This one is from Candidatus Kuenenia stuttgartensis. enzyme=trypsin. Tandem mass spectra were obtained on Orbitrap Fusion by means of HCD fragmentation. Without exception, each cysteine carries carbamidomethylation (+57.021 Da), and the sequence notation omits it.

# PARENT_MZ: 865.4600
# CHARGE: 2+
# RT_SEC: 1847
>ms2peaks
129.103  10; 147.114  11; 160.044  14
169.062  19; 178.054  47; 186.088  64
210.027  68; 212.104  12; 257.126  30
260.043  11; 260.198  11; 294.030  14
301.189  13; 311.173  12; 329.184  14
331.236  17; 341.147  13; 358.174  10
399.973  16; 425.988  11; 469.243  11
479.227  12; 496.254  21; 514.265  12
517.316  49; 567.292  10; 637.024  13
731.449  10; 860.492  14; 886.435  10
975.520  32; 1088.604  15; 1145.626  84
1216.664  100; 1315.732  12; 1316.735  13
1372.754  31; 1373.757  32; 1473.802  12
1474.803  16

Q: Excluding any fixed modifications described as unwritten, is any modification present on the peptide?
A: None to report.

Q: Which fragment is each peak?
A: 147.114 y1 +K, 260.198 y2 +L, 331.236 y3 +A, 517.316 y4 +W, 731.449 y6 +TI, 860.492 y7 +E, 975.520 y8 +D, 1088.604 y9 +L, 1145.626 y10 +G, 1216.664 y11 +A, 1315.732 y12 +V, 1372.754 y13 +G, 1473.802 y14 +T, 186.088 b2 +GQ, 257.126 b3 +A, 358.174 b4 +T, 514.265 b6 +GV, 129.103 y1-H2O, 169.062 b2-NH3, 341.147 b4-NH3, 496.254 b6-H2O, 567.292 b7-H2O, 329.184 internal ATGV, 1316.735 y12 iso1, 1373.757 y13 iso1, 1474.803 y14 iso1

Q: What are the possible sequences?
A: GQATGVAGLDETIWALK [99%]

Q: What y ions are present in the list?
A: y1, y2, y3, y4, y6, y7, y8, y9, y10, y11, y12, y13 and y14.

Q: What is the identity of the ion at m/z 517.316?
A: What appears at m/z 517.316 is y4, namely the last 4 residues (WALK), charge 1+.